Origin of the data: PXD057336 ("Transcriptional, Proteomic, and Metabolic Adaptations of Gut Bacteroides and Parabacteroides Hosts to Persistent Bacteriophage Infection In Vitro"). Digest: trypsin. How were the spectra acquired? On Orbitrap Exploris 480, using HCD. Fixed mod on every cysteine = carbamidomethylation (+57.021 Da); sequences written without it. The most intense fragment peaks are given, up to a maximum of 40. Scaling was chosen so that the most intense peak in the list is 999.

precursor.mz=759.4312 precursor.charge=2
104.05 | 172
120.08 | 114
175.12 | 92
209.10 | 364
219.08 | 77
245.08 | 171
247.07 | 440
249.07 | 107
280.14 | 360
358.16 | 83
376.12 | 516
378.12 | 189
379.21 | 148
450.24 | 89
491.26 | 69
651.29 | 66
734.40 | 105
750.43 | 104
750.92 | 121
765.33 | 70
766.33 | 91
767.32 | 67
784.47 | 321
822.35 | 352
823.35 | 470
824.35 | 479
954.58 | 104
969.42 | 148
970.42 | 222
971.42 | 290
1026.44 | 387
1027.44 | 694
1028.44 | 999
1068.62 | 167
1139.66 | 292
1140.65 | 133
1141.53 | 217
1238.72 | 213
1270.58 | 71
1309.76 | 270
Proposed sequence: AHAVANGLPVISVNR, secure, 99%
Modifications: none | Monoisotopic mass: 1516.8474 Da | Measured neutral mass: 1516.848 Da | Stretches of unproven order: A1-H2, G7-L8, P9-N14
Peak annotations: 175.12 is y1 | 209.10 is b2 | 280.14 is b3 | 379.21 is b4 | 450.24 is b5 | 734.40 is b8 | 750.43 is prec-H2O²⁺ | 750.92 is prec-NH3²⁺ | 784.47 is y7 | 954.58 is y9 | 1068.62 is y10 | 1139.66 is y11 | 1238.72 is y12 | 1309.76 is y13